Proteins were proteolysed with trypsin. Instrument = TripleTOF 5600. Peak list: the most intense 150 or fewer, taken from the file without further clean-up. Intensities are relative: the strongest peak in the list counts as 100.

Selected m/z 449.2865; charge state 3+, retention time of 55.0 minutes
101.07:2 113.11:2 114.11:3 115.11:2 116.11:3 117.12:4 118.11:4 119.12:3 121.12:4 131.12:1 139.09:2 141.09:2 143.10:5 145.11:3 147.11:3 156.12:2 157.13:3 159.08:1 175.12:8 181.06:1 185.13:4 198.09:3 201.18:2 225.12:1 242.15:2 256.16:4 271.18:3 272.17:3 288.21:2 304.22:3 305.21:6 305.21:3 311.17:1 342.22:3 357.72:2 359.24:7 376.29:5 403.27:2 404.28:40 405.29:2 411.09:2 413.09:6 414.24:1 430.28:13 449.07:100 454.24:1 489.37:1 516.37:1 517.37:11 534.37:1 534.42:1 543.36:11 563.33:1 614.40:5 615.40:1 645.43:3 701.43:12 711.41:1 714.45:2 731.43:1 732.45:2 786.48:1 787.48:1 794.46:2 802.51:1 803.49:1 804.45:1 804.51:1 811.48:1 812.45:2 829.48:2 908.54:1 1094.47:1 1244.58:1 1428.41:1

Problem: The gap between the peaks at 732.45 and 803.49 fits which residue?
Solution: The distance between the peaks is 71.04, which fits the residue mass of alanine (A), 71.04.

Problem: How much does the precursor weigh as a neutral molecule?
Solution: It is 1344.838 Da, since (m/z − 1.00728) × 3 gives that value.

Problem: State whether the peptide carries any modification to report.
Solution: Yes - an iTRAQ 8-plex tag on the N-terminus.

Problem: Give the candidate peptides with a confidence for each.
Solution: {"[iTRAQ8plex]-VLQSALAAIR": "high, 99%"}

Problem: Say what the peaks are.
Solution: b1+ 404.28, y4+ 430.28, y7+ 701.43, y5+ 543.36, b2+ 517.37, y1+ 175.12, y3+ 359.24, a1+ 376.29, y6+ 614.40, reporter 121.12, AL internal 185.13, reporter 118.11, reporter 117.12, reporter 114.11, AL-CO internal 157.13, cleaved tag 305.21, y3-NH3+ 342.22, y2-NH3+ 271.18, reporter 119.12, b3+ 645.43, reporter 116.11, Imm-Q 101.07, y2+ 288.21, reporter 115.11, b1+ iso1 405.29, b4-H2O+ 714.45, reporter 113.11, LQ internal 242.15, b4+ 732.45, y8+ 829.48, y8-NH3+ 812.45, SA internal 159.08, a2+ 489.37, b5-NH3+ 786.48, b5+ 803.49, y8-H2O+ 811.48, b5-NH3+ iso1 787.48

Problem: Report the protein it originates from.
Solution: Interleukin enhancer-binding factor 2 (ILF2, Q12905), residues 197 to 206.

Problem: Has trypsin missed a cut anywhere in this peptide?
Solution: No site was missed.